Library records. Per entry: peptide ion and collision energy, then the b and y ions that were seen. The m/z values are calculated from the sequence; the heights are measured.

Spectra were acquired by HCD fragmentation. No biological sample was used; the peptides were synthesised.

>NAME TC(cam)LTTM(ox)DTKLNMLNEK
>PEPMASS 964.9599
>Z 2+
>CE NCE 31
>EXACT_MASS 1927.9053
m/z (Th)  RelativeIntensity  Ion
147.113  82  y1
262.086  999  b2
276.155  82  y2
375.170  394  b3
390.198  467  y3
476.217  218  b4
503.282  224  y4
634.323  98  y5
727.355  77  y12++
748.366  369  y6
777.879  118  y13++
834.421  121  y14++
861.450  137  y7
1090.593  244  y9
1205.620  133  y10
1453.703  121  y12

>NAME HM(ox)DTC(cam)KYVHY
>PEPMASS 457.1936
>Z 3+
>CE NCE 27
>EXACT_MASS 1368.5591
m/z (Th)  RelativeIntensity  Ion
182.081  999  y1
285.102  229  b2
291.140  50  y4++
319.140  685  y2
355.187  145  y5++
400.129  559  b3
418.208  269  y3
435.202  148  y6++
476.686  282  b7++
485.726  953  y7++
501.176  230  b4
526.220  638  b8++
543.240  135  y8++
581.272  892  y4
594.750  939  b9++
616.757  308  y9++
661.207  344  b5
709.367  399  y5
789.302  57  b6
869.397  79  y6
1051.434  66  b8

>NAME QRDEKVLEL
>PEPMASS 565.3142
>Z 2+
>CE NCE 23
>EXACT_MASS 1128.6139
m/z (Th)  RelativeIntensity  Ion
261.145  155  y2
374.229  180  y3
378.704  30  b6++
400.194  68  b3
435.246  258  b7++
473.297  31  y4
499.767  999  b8++
529.237  42  b4
601.392  23  y5
657.331  110  b5
730.435  56  y6
756.400  283  b6
869.484  436  b7

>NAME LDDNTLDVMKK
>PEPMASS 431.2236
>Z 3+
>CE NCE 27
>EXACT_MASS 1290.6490
m/z (Th)  RelativeIntensity  Ion
147.113  149  y1
229.118  196  b2
253.162  66  y4++
275.208  184  y2
310.675  40  y5++
344.145  43  b3
367.217  23  y6++
406.248  201  y3
417.741  45  y7++
458.188  63  b4
474.763  181  y8++
505.317  224  y4
532.276  400  y9++
559.236  254  b5
589.790  999  y10++
620.344  807  y5
733.428  324  y6
787.347  26  b7
834.475  220  y7
948.518  65  y8

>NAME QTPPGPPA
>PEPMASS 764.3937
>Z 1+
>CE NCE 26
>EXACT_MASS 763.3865
m/z (Th)  RelativeIntensity  Ion
187.108  15  y2
284.160  104  y3
438.235  65  y5
535.287  999  y6
578.293  17  b6
636.335  19  y7

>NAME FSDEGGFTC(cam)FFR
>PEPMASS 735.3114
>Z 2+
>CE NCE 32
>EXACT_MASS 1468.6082
m/z (Th)  RelativeIntensity  Ion
175.119  146  y1
235.108  184  b2
322.187  133  y2
350.135  212  b3
439.205  6  y6++
469.256  126  y3
479.177  34  b4
496.226  4  y8++
536.199  11  b5
593.220  18  b6
629.286  232  y4
730.334  446  y5
740.289  7  b7
877.403  222  y6
934.424  406  y7
991.445  999  y8
1120.488  306  y9
1235.515  381  y10
1322.547  211  y11

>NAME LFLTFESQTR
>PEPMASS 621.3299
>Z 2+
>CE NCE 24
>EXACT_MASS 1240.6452
m/z (Th)  RelativeIntensity  Ion
261.160  812  b2
276.167  30  y2
374.244  226  b3
404.225  21  y3
475.292  180  b4
491.254  493  y8++
491.257  493  y4
564.788  76  y9++
620.300  409  y5
622.360  36  b5
751.403  31  b6
767.368  596  y6
868.416  999  y7
981.500  959  y8
1128.568  93  y9

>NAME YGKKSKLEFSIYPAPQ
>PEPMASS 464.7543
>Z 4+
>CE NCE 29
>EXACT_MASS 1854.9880
m/z (Th)  RelativeIntensity  Ion
147.076  471  y1
221.092  36  b2
244.129  507  y2
315.166  49  y3
390.217  46  b10+++
412.219  182  y4
514.617  36  b13+++
538.296  34  b14+++
541.306  67  b9++
564.314  42  b5
575.282  94  y5
584.822  412  b10++
641.364  884  b11++
722.895  999  b12++
806.940  153  b14++